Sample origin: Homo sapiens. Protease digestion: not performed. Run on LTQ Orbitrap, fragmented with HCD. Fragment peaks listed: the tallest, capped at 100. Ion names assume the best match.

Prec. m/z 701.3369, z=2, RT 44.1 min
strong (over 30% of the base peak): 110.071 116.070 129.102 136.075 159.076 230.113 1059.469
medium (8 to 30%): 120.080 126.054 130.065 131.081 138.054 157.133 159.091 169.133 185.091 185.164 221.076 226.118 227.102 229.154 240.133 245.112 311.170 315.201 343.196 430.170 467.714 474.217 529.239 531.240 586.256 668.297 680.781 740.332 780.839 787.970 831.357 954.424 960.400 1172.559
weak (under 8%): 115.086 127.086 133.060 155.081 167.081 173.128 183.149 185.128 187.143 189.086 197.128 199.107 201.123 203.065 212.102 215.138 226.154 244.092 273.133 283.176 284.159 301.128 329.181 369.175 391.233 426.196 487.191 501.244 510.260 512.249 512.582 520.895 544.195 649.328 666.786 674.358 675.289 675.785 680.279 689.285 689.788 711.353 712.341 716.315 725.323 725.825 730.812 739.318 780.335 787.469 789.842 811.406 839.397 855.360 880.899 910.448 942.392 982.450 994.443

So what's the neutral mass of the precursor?
1400.659 Da, i.e. (m/z − 1.00728) × 2.

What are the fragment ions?
ion	m/z
b3	230.113
b2	159.076
imm(Y)	136.075
imm(H)	110.071
y10	1059.469
y7	668.297
y6	531.240
y9	960.400
a4	315.201
b4	343.196
y8	831.357
y5	474.217
a2	131.081
int. GPGV	311.170
y11	1172.559
int. VEYH	529.239
int. EYH	430.170
y2	221.076
y9-18	942.392
b3-18	212.102
y2-18	203.065
int. EYHG	487.191
int. PGVD	369.175

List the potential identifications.
TGAIVEYHGPGVDS
ID confidence: confident